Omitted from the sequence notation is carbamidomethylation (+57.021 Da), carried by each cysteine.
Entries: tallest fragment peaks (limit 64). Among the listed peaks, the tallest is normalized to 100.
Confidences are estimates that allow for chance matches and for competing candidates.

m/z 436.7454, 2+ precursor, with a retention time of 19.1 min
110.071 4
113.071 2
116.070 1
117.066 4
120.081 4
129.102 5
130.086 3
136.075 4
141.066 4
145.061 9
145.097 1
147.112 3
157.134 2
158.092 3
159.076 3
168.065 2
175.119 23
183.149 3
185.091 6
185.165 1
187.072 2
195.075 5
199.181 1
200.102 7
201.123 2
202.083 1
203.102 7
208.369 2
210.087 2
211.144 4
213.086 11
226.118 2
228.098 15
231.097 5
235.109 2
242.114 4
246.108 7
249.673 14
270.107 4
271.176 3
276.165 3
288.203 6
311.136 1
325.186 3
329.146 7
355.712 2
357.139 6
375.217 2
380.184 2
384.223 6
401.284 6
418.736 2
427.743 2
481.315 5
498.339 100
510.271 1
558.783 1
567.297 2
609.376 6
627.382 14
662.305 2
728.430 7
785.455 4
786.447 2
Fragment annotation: 175.119 = y1 +R | 288.203 = y2 +I | 401.284 = y3 +L | 498.339 = y4 +P | 249.673 = y4++ | 627.382 = y5 +E | 728.430 = y6 +T | 785.455 = y7 +G | 145.061 = b2 +SG | 246.108 = b3 +T | 158.092 = y1-NH3 | 271.176 = y2-NH3 | 481.315 = y4-NH3 | 609.376 = y5-H2O | 355.712 = y6-H2O++ | 384.223 = y7-H2O++ | 228.098 = b3-H2O | 357.139 = b4-H2O | 117.066 = a2 | 427.743 = precursor-H2O++ | 141.066 = int(GT-H2O) | 159.076 = int(GT) | 183.149 = int(PL-CO) | 203.102 = int(TE-CO) | 211.144 = int(PL) | 213.086 = int(TE-H2O) | 231.097 = int(TE)
Proposed sequence: SGTEPLIR
Confidence in the match: 99%
Theoretical neutral mass: 871.4763 Da
Precursor mass error: -0.1 ppm
Cleavages seen: 7 of 7
Order taken from the database: none

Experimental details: Digested with trypsin. Instrument: Q Exactive, HCD.